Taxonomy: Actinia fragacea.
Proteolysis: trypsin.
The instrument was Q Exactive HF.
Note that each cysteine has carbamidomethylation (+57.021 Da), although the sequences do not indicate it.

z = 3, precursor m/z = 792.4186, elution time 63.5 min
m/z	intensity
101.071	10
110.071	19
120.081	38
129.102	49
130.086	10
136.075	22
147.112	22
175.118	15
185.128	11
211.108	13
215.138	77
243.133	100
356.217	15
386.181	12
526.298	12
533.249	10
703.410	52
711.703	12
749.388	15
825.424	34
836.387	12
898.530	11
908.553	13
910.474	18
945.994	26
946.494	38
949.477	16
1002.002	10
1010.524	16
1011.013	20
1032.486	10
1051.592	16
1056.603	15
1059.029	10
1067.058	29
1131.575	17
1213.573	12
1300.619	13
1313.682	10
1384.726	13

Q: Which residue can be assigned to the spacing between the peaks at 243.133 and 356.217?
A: The gap comes to 113.084. The residue that fits is leucine or isoleucine (L/I), residue mass 113.084.

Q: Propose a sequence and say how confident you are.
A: IELEAGIHQAFDGYKPFQALK
How sure: secure
Next best: nothing close

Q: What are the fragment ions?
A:
243.133	b2
215.138	a2
703.410	y6
129.102	y1-H2O
946.494	y17^2 iso1
120.081	Imm-F
825.424	y14^2
1067.058	y19^2
945.994	y17^2
147.112	y1
136.075	Imm-Y
110.071	Imm-H
910.474	y16^2
1131.575	y20^2
1051.592	y9
1010.524	y18^2
356.217	b3
1384.726	y12
526.298	y9^2
711.703	y19^3
185.128	AL internal
101.071	Imm-Q
1313.682	y11
130.086	y1-NH3
1002.002	y18-NH3^2